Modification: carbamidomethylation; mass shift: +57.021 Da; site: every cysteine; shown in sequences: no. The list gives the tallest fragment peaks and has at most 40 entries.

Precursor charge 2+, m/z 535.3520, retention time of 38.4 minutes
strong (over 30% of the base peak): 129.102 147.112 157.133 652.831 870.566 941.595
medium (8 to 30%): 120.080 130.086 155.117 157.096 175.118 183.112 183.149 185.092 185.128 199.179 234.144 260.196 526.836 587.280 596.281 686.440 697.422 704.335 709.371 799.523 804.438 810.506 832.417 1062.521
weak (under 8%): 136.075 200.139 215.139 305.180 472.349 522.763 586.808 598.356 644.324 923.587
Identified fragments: y1-H2O = 129.102, y1-NH3 = 130.086, y1 = 147.112, b2-NH3 = 183.112, b2 = 200.139, y2 = 260.196, y4 = 472.349, prec-NH3++ = 526.836, b6 = 598.356, y6 = 686.440, b7 = 697.422, y7 = 799.523, b8 = 810.506, y8 = 870.566, b9 = 923.587, y9 = 941.595
Leading candidate: KAAIVDVLIK
ID confidence: near certain, 99%
Mods: none; Formula: C50H92N12O13; Error: -1.2 ppm; Matched intensity: 49%; Backbone bonds with an ion: 8 of 9; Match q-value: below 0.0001; Order not shown by the fragments: V5-D6

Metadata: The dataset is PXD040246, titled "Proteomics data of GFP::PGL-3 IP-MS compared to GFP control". The biological material was derived from Caenorhabditis elegans. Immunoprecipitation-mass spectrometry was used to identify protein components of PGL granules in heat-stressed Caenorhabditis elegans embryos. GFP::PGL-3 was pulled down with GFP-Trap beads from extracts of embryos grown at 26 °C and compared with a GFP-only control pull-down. The sample: material: embryos; treatment: heat stress (26 °C); extract: GFP-Trap immunoprecipitation. Protein digestion was performed with trypsin. The mass spectrometer used was Orbitrap Exploris 480, with HCD as the fragmentation method.